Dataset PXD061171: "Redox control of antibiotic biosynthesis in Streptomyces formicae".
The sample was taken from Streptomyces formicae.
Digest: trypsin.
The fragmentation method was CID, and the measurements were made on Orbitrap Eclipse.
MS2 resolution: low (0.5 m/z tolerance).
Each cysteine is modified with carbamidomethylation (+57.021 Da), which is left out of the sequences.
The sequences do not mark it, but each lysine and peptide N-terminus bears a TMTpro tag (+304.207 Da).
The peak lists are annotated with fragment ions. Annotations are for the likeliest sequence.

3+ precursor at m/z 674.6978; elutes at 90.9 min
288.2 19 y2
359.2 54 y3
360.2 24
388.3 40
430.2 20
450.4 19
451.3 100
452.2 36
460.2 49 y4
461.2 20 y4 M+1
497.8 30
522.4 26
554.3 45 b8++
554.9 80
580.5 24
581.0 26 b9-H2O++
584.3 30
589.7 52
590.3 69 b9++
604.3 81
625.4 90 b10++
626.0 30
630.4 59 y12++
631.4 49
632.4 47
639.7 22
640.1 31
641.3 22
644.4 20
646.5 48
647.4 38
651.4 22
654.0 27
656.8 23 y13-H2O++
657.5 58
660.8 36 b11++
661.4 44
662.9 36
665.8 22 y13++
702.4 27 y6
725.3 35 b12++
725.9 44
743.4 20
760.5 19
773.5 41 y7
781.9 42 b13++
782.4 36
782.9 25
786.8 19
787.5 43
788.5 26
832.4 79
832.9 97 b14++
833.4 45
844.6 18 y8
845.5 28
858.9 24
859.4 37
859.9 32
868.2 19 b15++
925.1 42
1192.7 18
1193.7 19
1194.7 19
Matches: {"ACVGACALAAAELTALR": 0.90}
Modifications: only the fixed ones
Monoisotopic mass: 2021.0723 Da
Precursor error: -0.3 ppm
Share of listed intensity explained: 33%
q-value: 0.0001
Measured neutral mass: 2021.072 Da
Residues the ladder does not order: A1-G4, C6-L8, L16-R17